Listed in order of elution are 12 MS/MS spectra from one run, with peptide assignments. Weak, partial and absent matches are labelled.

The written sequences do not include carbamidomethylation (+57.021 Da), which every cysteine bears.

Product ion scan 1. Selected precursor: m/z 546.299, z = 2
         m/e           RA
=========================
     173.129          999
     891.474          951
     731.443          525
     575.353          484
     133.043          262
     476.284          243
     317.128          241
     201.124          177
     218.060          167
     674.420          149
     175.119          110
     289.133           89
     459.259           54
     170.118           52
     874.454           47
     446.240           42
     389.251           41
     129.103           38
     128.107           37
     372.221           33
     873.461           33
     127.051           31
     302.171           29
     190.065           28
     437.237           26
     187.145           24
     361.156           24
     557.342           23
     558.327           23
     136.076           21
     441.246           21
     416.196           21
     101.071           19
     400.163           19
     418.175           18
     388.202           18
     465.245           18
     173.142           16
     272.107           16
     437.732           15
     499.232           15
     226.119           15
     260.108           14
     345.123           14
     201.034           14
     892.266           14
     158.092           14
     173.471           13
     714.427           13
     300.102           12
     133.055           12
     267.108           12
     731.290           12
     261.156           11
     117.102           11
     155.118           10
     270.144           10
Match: TVCGVVSK[+86.0368]R
Reliability: strong
Could also be: none
Annotation:
133.043: C(cam) immonium
158.092: y1-NH3
173.129: a2
175.119: y1
190.065: internal CG-CO
201.124: b2
218.060: internal CG
260.108: internal VC
302.171: internal SK[+86.0368]
317.128: internal VCG
361.156: b3
372.221: y2-NH3
389.251: y2
400.163: b4-H2O
416.196: internal VCGV
418.175: b4
437.237: y7-H2O^2+
437.732: y7-NH3^2+
446.240: y7^2+
459.259: y3-NH3
476.284: y3
499.232: b5-H2O
557.342: y4-H2O
558.327: y4-NH3
575.353: y4
674.420: y5
731.443: y6
873.461: y7-H2O
874.454: y7-NH3
891.474: y7

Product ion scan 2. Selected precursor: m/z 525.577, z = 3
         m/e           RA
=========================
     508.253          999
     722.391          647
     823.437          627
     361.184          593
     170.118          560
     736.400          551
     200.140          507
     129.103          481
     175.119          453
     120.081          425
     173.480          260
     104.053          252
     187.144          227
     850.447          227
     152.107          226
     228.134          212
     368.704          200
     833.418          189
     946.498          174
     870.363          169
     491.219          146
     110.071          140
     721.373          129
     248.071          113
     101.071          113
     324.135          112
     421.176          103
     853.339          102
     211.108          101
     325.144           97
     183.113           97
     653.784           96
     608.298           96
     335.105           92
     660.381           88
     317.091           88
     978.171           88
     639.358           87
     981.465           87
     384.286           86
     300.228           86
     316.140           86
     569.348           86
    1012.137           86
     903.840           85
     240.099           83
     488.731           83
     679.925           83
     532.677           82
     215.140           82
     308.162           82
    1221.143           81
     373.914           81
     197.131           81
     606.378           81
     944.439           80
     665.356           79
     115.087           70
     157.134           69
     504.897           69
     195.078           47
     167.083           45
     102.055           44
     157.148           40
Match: MKCSSMQK[+86.0368]FGER
Reliability: strong
Could also be: none
Annotation:
101.071: Q immonium
102.055: E immonium
104.053: M immonium
120.081: F immonium
175.119: y1
317.091: internal CSS-H2O
335.105: internal CSS
361.184: y3
508.253: y4
722.391: y5
833.418: y6-NH3
850.447: y6
853.339: b7

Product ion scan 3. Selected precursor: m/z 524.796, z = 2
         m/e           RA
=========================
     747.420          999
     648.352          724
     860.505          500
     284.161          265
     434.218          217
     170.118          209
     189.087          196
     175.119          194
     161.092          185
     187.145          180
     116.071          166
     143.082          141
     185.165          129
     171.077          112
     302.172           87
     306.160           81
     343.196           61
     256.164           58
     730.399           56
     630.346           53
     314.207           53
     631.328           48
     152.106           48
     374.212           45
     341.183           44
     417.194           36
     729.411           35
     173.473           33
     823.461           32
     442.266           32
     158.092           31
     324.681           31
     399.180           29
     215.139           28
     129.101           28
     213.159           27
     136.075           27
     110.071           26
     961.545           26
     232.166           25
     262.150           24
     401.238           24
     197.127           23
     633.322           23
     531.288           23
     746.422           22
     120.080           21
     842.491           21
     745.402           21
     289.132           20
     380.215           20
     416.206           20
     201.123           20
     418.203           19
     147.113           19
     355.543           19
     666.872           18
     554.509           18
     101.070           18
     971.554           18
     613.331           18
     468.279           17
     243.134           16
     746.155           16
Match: STIVK[+86.0368]QMR
Reliability: strong
Could also be: none
Annotation:
101.070: Q immonium
158.092: y1-NH3
161.092: a2
171.077: b2-H2O
175.119: y1
185.165: internal IV-CO
187.145: internal TI-CO
189.087: b2
213.159: internal IV
215.139: internal TI
284.161: b3-H2O
289.132: y2-NH3
302.172: b3
306.160: y2
314.207: internal VK[+86.0368]
324.681: y4^2+
343.196: internal K[+86.0368]Q
374.212: y5^2+
401.238: b4
416.206: y3-H2O
417.194: y3-NH3
434.218: y3
442.266: internal VK[+86.0368]Q
631.328: y4-NH3
648.352: y4
730.399: y5-NH3
747.420: y5
860.505: y6
961.545: y7

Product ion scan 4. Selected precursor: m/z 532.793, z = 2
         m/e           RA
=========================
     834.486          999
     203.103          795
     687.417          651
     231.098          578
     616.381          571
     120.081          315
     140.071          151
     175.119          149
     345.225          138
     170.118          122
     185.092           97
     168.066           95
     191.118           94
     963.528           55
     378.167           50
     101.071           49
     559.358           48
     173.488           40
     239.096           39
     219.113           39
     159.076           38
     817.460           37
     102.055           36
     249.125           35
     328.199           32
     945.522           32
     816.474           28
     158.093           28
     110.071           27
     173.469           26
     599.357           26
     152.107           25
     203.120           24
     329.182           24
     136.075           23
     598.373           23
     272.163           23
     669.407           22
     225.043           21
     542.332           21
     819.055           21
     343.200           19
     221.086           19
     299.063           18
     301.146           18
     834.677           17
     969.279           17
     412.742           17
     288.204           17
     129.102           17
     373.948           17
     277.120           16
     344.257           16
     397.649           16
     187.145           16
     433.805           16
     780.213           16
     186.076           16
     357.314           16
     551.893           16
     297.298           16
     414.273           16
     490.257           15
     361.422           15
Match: TEFAGK[+86.0368]GLR
Reliability: strong
Could also be: none
Annotation:
102.055: E immonium
120.081: F immonium
158.093: y1-NH3
175.119: y1
191.118: internal FA-CO
203.103: a2
219.113: internal FA
231.098: b2
249.125: internal EF-CO
272.163: internal GK[+86.0368]
277.120: internal EF
288.204: y2
328.199: y3-NH3
329.182: internal GK[+86.0368]G
343.200: internal AGK[+86.0368]
345.225: y3
378.167: b3
542.332: y4-NH3
559.358: y4
599.357: y5-NH3
616.381: y5
687.417: y6
817.460: y7-NH3
834.486: y7
945.522: y8-H2O
963.528: y8

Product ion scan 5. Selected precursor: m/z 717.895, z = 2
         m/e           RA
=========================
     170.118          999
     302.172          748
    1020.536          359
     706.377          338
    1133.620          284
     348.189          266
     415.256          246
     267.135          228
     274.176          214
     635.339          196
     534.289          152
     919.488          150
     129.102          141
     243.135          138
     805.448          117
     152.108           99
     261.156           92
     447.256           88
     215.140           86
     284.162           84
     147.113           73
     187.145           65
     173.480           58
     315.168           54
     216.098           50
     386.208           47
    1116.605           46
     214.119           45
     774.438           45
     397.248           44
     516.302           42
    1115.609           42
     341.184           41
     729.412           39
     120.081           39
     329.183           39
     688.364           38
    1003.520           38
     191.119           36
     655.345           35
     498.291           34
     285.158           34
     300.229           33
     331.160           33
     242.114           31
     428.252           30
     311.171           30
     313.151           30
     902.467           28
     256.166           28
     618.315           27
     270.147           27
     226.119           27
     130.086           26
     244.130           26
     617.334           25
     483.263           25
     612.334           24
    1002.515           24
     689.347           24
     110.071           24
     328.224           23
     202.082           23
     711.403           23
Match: SK[+86.0368]LTNVATSVSNK
Reliability: strong
Could also be: none
Annotation:
129.102: y1-H2O
130.086: y1-NH3
147.113: y1
187.145: internal LT-CO
202.082: internal SN
214.119: internal NV
215.140: internal LT
216.098: internal TN
244.130: y2-NH3
261.156: y2
274.176: a2
284.162: b2-H2O
285.158: internal NVA
300.229: internal K[+86.0368]L-CO
302.172: b2
311.171: internal LTN-H2O
315.168: internal TNV
328.224: internal K[+86.0368]L
329.183: internal LTN
331.160: y3-NH3
348.189: y3
386.208: internal TNVA
397.248: b3-H2O
415.256: b3
428.252: internal LTNV
447.256: y4
498.291: b4-H2O
516.302: b4
534.289: y5
612.334: b5-H2O
618.315: y6-NH3
635.339: y6
688.364: y7-H2O
689.347: y7-NH3
706.377: y7
711.403: b6-H2O
729.412: b6
805.448: y8
902.467: y9-NH3
919.488: y9
1002.515: y10-H2O
1020.536: y10
1115.609: y11-H2O
1116.605: y11-H2O M+1
1133.620: y11

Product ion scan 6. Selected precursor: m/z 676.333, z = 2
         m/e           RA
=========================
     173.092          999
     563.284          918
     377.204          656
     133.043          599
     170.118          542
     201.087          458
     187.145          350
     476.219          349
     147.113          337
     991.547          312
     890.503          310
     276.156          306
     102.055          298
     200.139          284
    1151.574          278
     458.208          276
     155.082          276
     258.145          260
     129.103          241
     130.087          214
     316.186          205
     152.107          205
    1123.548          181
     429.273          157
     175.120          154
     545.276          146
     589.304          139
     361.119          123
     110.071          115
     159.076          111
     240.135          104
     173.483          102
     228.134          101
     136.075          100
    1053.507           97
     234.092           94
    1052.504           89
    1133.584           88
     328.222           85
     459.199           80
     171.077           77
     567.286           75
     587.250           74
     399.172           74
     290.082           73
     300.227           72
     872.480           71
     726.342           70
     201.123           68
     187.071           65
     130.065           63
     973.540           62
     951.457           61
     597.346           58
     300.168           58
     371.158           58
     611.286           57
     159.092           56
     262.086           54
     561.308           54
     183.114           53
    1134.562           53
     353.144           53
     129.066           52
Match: AECTK[+86.0368]IWTEK
Reliability: strong
Could also be: none
Annotation:
102.055: E immonium
129.103: y1-H2O
130.087: y1-NH3
133.043: C(cam) immonium
147.113: y1
159.092: W immonium
173.092: a2
201.087: b2
234.092: internal CT-CO
258.145: y2-H2O
262.086: internal CT
276.156: y2
290.082: internal EC
300.227: internal K[+86.0368]I-CO
316.186: internal TK[+86.0368]
328.222: internal K[+86.0368]I
361.119: b3
377.204: y3
429.273: internal TK[+86.0368]I
458.208: internal CTK[+86.0368]-H2O
476.219: internal CTK[+86.0368]
545.276: y4-H2O
563.284: y4
567.286: y8-H2O^2+
589.304: internal CTK[+86.0368]I
890.503: y6
973.540: y7-H2O
991.547: y7
1134.562: y8-NH3
1151.574: y8

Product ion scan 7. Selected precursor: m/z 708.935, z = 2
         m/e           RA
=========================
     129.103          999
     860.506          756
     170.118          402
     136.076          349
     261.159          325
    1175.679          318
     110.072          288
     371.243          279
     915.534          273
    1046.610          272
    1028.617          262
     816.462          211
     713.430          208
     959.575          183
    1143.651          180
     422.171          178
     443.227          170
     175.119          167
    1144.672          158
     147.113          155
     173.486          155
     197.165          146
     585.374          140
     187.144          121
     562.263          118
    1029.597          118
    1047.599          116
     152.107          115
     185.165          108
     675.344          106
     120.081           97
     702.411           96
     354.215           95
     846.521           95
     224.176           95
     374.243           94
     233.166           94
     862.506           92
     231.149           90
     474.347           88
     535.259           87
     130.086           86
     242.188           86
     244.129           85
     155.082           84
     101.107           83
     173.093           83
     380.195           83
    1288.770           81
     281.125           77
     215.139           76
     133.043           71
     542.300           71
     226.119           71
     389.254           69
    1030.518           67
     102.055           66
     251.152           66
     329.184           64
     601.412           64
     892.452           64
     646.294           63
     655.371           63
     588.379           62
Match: KLFLVNNK[+86.0368]INK
Reliability: strong
Could also be: none
Annotation:
101.107: a1
120.081: F immonium
129.103: y1-H2O
130.086: y1-NH3
147.113: y1
224.176: b2-H2O
242.188: b2
244.129: y2-NH3
261.159: y2
371.243: b3-H2O
374.243: y3
389.254: b3
443.227: internal NNK[+86.0368]
542.300: internal VNNK[+86.0368]
588.379: y4
601.412: b5
816.462: y6
915.534: y7
1028.617: y8
1175.679: y9
1288.770: y10

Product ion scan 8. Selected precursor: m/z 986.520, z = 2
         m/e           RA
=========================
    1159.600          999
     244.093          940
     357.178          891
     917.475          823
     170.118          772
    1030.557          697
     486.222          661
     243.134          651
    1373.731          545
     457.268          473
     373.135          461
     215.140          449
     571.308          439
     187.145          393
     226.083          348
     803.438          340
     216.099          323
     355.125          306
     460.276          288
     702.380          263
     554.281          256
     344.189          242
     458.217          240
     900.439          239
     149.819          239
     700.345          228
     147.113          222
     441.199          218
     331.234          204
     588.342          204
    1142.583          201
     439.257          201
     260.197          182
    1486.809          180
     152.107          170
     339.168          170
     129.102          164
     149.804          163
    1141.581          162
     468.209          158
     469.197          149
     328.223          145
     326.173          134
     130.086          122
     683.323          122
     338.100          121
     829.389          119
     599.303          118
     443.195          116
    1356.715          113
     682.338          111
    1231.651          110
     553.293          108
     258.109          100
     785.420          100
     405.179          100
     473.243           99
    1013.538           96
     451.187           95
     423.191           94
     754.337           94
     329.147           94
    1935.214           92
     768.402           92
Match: IENELK[+86.0368]EINTNQEALK
Reliability: strong
Could also be: none
Annotation:
129.102: y1-H2O
130.086: y1-NH3
147.113: y1
215.140: a2
216.099: internal NT
226.083: internal EN-H2O
243.134: b2
244.093: internal EN
258.109: internal QE
260.197: y2
328.223: internal LK[+86.0368]
329.147: internal QEA
331.234: y3
339.168: b3-H2O
355.125: internal ENE-H2O
357.178: b3
373.135: internal ENE
439.257: internal ELK[+86.0368]-H2O
457.268: internal ELK[+86.0368]
460.276: y4
468.209: b4-H2O
469.197: b4-NH3
486.222: b4
571.308: y5-NH3
588.342: y5
599.303: b5
702.380: y6
785.420: y7-H2O
803.438: y7
900.439: y8-NH3
917.475: y8
1013.538: y9-NH3
1030.557: y9
1141.581: y10-H2O
1142.583: y10-NH3
1159.600: y10
1356.715: y11-NH3
1373.731: y11
1486.809: y12

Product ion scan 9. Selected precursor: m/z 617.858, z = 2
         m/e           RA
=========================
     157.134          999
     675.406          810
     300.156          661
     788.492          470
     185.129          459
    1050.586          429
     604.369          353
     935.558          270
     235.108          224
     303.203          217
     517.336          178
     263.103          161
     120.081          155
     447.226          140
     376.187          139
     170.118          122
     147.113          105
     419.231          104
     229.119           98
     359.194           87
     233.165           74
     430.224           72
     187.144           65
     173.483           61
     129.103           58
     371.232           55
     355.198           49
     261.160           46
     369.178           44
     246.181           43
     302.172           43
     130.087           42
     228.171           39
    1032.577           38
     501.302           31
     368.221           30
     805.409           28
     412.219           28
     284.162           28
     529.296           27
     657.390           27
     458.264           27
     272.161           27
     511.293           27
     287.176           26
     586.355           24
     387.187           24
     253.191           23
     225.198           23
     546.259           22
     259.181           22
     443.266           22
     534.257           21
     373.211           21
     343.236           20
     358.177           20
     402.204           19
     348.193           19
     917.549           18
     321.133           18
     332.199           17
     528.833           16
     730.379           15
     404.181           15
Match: ALDFIASK[+86.0368]GVK
Reliability: strong
Could also be: none
Annotation:
120.081: F immonium
129.103: y1-H2O
130.087: y1-NH3
147.113: y1
157.134: a2
185.129: b2
228.171: y2-H2O
229.119: internal LD
233.165: internal FI-CO
235.108: internal DF-CO
246.181: y2
261.160: internal FI
263.103: internal DF
272.161: a3
284.162: internal SK[+86.0368]-H2O
300.156: b3
302.172: internal SK[+86.0368]
303.203: y3
332.199: internal FIA
355.198: internal ASK[+86.0368]-H2O
359.194: internal SK[+86.0368]G
371.232: internal K[+86.0368]GV
373.211: internal ASK[+86.0368]
376.187: internal LDF
419.231: a4
447.226: b4
458.264: internal SK[+86.0368]GV
517.336: y4
586.355: y5-H2O
604.369: y5
657.390: y6-H2O
675.406: y6
788.492: y7
917.549: y8-H2O
935.558: y8
1032.577: y9-H2O
1050.586: y9

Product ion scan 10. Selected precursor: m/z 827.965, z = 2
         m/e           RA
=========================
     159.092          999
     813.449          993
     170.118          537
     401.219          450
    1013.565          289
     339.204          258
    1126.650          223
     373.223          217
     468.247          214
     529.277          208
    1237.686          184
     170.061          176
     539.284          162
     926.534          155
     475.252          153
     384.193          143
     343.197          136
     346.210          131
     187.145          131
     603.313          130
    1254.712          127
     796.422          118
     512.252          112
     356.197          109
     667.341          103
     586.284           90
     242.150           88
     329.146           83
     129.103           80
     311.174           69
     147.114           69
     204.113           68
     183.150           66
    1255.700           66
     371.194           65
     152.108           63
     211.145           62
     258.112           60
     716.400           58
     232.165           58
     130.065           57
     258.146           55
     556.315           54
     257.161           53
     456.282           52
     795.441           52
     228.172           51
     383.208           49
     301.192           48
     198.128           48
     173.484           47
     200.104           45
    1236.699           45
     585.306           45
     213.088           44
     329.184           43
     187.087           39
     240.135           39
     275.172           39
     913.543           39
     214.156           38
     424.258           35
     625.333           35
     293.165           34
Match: WK[+86.0368]QLSLPLQEAQK
Reliability: strong
Could also be: none
Annotation:
129.103: y1-H2O
147.114: y1
159.092: W immonium
183.150: internal LP-CO
200.104: internal AQ
211.145: internal LP
214.156: internal QL-CO
242.150: internal QL
257.161: y2-H2O
258.146: y2-NH3
275.172: y2
329.146: internal QEA
329.184: y3-NH3
339.204: internal PLQ
343.197: internal K[+86.0368]Q
346.210: y3
371.194: internal LQE
373.223: a2
383.208: b2-H2O
384.193: b2-NH3
401.219: b2
456.282: internal K[+86.0368]QL
468.247: internal PLQE
475.252: y4
512.252: b3-NH3
529.277: b3
539.284: internal PLQEA
585.306: y5-H2O
586.284: y5-NH3
603.313: y5
625.333: b4-NH3
667.341: internal PLQEAQ
716.400: y6
795.441: y7-H2O
796.422: y7-NH3
813.449: y7
926.534: y8
1013.565: y9
1126.650: y10
1236.699: y11-H2O
1237.686: y11-NH3
1254.712: y11

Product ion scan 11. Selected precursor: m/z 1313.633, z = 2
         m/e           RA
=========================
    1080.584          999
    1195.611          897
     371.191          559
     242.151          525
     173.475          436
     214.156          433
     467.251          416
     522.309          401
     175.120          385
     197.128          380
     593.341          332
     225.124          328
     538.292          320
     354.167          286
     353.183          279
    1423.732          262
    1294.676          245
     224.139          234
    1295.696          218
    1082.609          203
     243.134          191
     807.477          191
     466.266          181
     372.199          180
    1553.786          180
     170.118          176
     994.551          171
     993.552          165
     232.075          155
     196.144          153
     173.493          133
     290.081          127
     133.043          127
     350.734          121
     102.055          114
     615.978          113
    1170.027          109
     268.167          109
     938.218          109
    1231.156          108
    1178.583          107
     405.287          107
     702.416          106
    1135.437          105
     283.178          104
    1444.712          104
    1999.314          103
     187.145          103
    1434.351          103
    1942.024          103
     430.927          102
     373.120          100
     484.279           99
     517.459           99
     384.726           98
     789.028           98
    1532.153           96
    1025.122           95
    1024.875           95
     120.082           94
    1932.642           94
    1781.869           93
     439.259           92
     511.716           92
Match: QLELACETQEEVDSWK[+86.0368]ASFLR at M+1
Reliability: strong
Could also be: none
Annotation:
102.055: E immonium
120.082: F immonium
133.043: C(cam) immonium
175.120: y1
214.156: a2
224.139: b2-H2O
225.124: b2-NH3
232.075: internal AC
242.151: b2
243.134: internal LE
290.081: internal CE
353.183: b3-H2O
354.167: b3-NH3
371.191: b3
466.266: b4-H2O
467.251: b4-NH3
484.279: b4
522.309: y4
538.292: b5-NH3
593.341: y5
807.477: y6
993.552: y7
994.551: y7 M+1
1080.584: y8
1178.583: y9-NH3
1195.611: y9
1294.676: y10
1423.732: y11
1781.869: y14

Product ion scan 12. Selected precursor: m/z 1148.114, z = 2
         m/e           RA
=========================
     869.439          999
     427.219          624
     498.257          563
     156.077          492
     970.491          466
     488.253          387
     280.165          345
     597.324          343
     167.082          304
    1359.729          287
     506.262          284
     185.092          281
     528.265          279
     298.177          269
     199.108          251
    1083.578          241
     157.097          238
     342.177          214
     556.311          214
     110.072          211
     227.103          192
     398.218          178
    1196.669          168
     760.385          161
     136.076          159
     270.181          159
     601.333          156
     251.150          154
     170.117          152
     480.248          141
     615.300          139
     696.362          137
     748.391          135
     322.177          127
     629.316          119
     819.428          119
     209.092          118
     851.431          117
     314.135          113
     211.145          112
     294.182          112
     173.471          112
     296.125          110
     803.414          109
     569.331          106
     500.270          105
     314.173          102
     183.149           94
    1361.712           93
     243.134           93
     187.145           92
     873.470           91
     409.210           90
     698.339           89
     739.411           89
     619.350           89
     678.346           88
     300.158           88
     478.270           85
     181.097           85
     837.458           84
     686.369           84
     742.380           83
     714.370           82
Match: EPLPSLEAVYLITPSEK[+86.0368]SVH
Reliability: weak
Could also be: none
Annotation:
110.072: H immonium
136.076: Y immonium
156.077: y1
199.108: a2
209.092: b2-H2O
227.103: b2
280.165: internal LPS-H2O
296.125: internal PSE-H2O
298.177: internal LPS
300.158: internal EAV
314.135: internal PSE
314.173: internal LEA
322.177: b3-H2O
342.177: y3
427.219: internal PSLE
498.257: internal PSLEA
506.262: b5-H2O
528.265: internal PSEK[+86.0368]
556.311: y4
597.324: internal PSLEAV
615.300: internal PSEK[+86.0368]S
619.350: b6-H2O
714.370: internal PSEK[+86.0368]SV
748.391: b7-H2O
819.428: b8-H2O
851.431: y7-H2O
869.439: y7
970.491: y8
1083.578: y9
1196.669: y10
1359.729: y11

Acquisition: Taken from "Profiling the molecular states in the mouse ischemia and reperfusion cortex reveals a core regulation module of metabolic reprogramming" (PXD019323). The origin of the sample is Mus musculus. The study examines how lactate accumulating during the ischemia stage of ischemic stroke affects brain injury through protein lysine lactylation. Label-free proteome and lactylproteome profiling compared mouse ischemic cortex from sham mice, mice after 6 h ischemia, and mice after 1.5 h ischemia plus 24 h reperfusion, with three replicates per group. Proteolysis: trypsin. Precursors were fragmented using HCD; instrument: Q Exactive Plus.